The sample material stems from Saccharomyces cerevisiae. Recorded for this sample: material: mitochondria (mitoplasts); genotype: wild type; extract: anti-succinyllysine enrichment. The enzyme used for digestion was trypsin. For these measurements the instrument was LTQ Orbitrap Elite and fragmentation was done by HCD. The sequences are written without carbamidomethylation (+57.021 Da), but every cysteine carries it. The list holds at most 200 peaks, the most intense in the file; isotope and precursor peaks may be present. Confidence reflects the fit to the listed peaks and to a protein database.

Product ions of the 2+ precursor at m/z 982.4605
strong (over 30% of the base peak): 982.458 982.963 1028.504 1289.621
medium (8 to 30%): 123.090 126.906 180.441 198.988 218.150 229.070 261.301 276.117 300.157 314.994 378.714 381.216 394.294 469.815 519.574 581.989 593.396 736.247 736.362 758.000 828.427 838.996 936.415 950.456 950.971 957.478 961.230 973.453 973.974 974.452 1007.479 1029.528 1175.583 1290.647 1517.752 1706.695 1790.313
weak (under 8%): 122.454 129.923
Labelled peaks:
218.150: y2
381.216: y3
828.427: y7
957.478: y8
1028.504: y9
1175.583: y10
1289.621: y11
1517.752: y12
300.157: b3
936.415: b7
973.453: p-H2O 2+
982.458: p 2+
982.963: p 2+ isotope
Top candidate: LADM[Oxidation]K[Succinyl]NFAEFNSVYAK, probability 0.90
Modifications: oxidation on M4 and succinylation on K5
Molecular formula: C88H130N20O29S
Calculated monoisotopic mass: 1962.9033 Da
Intensity explained: 58%
Bond coverage: 9 of 15
Protein's organism: Saccharomyces cerevisiae
Observed mass: 1962.906 Da
Order not fixed by the main ion series: L1-D3, F10-V13, A15-K16